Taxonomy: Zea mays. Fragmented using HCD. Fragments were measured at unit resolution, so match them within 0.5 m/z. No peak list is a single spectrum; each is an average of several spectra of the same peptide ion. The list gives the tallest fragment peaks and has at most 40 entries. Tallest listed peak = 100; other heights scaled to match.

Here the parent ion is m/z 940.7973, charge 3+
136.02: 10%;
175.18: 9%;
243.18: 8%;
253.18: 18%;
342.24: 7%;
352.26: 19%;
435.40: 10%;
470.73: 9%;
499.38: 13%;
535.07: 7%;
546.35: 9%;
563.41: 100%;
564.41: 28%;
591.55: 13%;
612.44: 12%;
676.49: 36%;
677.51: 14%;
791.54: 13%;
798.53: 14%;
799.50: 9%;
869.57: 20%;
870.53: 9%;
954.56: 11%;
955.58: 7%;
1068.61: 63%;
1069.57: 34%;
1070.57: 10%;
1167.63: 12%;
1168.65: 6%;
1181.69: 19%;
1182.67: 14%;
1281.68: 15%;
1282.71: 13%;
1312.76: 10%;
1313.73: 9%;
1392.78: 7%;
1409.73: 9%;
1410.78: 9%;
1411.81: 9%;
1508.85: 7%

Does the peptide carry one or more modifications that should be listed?
None to report.

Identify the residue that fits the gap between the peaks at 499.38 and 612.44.
Measured gap 113.06 versus residue mass 113.08: a match to leucine or isoleucine (L/I).

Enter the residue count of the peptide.
The peptide is 24 residues long.

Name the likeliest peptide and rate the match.
- DHVFLGEAAQIMVQNVNYDIPYQR - 0.99

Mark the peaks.
175.18 (y1+), 253.18 (b2+), 352.26 (b3+), 435.40 (b8++), 470.73 (b9++), 499.38 (b4+), 546.35 (y4-NH3+), 563.41 (y4+), 564.41 (y4+ isotope), 591.55 (b11++), 612.44 (b5+), 676.49 (y5+), 677.51 (y5+ isotope), 791.54 (y6+), 798.53 (b7+), 799.50 (b7+ isotope), 869.57 (b8+), 870.53 (b8+ isotope), 954.56 (y7+), 955.58 (y7+ isotope), 1068.61 (y8+ or b10+), 1167.63 (y9+), 1168.65 (y9+ isotope), 1181.69 (b11+), 1182.67 (b11+ isotope), 1281.68 (y10+), 1282.71 (y10+ isotope), 1312.76 (b12+), 1313.73 (b12+ isotope), 1392.78 (y11-NH3+), 1409.73 (y11+), 1410.78 (y11+ isotope), 1508.85 (y12+)

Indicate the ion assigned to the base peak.
Peak m/z 563.41 -> y4+: the last 4 residues (PYQR), charge 1+.

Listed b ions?
b2, b3, b4, b5, b7, b8, b9, b11 and b12.

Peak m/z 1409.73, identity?
The peak at m/z 1409.73 is y11+: the last 11 residues (QNVNYDIPYQR), charge 1+.